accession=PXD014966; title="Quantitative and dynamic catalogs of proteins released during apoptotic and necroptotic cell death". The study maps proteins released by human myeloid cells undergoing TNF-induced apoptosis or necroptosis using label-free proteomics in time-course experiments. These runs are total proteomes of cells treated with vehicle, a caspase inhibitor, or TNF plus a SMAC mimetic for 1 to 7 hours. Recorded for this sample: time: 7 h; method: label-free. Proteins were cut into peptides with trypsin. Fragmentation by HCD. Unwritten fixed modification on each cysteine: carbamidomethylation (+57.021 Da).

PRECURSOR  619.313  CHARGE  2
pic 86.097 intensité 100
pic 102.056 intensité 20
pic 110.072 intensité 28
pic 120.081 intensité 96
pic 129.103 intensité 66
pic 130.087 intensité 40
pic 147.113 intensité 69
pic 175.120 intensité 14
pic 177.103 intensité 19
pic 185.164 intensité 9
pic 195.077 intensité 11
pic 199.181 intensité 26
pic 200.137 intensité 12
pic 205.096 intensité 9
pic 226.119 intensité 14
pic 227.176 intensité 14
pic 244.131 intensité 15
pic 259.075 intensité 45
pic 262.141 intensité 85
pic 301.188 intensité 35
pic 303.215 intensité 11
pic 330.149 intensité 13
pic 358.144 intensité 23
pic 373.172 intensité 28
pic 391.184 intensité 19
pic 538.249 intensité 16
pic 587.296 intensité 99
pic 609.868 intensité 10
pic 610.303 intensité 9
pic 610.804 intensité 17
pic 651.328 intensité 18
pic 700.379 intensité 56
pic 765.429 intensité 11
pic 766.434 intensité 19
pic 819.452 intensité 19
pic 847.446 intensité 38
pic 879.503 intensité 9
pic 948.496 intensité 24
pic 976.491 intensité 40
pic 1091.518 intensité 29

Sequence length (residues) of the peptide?
10 amino acid residues.

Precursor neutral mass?
Mass (neutral) 1236.611 Da, computed as (m/z − 1.00728) × 2.

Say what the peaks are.
y1 147.113, y2 262.141, y3 391.184, y4 538.249, b5 587.296, b6 700.379, b7 847.446, b8 976.491, b9 1091.518, y1-H2O 129.103, y1-NH3 130.087, y2-H2O 244.131, y3-H2O 373.172, a7 819.452, a8 948.496, p-NH3^2+ 610.804, imm L/I 86.097, imm E 102.056, imm F 120.081

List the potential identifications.
1) RAPFDLFEN(+0.98)K, probability 0.99

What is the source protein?
Heat shock protein HSP 90-beta (HSP90AB1, P08238), residues 338 to 347; number of other genes with the same peptide: 1.

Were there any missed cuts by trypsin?
The number of missed sites is 1: after R1.